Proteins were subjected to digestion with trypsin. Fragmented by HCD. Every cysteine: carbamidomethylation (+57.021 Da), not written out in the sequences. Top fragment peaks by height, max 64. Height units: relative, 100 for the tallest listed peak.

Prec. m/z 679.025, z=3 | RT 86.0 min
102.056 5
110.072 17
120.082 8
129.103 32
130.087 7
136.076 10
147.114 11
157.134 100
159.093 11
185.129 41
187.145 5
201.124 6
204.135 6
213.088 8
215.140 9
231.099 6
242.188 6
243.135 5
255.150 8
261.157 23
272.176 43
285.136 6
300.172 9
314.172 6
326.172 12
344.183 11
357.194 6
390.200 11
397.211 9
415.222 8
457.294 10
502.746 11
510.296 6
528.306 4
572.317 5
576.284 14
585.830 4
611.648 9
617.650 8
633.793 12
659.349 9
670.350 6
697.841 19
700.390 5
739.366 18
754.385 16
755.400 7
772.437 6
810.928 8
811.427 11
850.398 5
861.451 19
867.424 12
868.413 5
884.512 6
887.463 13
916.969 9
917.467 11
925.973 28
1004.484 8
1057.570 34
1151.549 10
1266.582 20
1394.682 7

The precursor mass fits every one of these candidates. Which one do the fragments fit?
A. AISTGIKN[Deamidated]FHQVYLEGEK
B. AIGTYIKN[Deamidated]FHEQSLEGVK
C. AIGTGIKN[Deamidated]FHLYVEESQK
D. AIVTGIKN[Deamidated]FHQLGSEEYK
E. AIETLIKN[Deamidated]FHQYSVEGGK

AIETLIKN[Deamidated]FHQYSVEGGK, option E.

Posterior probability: 99%
Matched peaks: 147.11: y1; 204.14: y2; 261.16: y3; 390.20: y4; 739.37: y7; 867.42: y8; 1004.48: y9; 502.75: y9 2+; 1151.55: y10; 576.28: y10 2+; 1266.58: y11; 633.79: y11 2+; 1394.68: y12; 697.84: y12 2+; 754.39: y13 2+; 810.93: y14 2+; 861.45: y15 2+; 925.97: y16 2+; 617.65: y16 3+; 185.13: b2; 314.17: b3; 415.22: b4; 528.31: b5; 884.51: b8; 129.10: y1-H2O; 130.09: y1-NH3; 850.40: y8-NH3; 916.97: y16-H2O 2+; 917.47: y16-NH3 2+; 397.21: b4-H2O; 510.30: b5-H2O; 157.13: a2; 187.15: TL-CO internal; 213.09: ET-H2O internal; 215.14: TL internal; 231.10: ET internal; 242.19: IK internal; 243.14: IE internal; 285.14: FH internal; 326.17: IET-H2O internal; 344.18: IET internal; 102.06: imm(E); 110.07: imm(H); 120.08: imm(F); 136.08: imm(Y); 811.43: y14 2+ 13C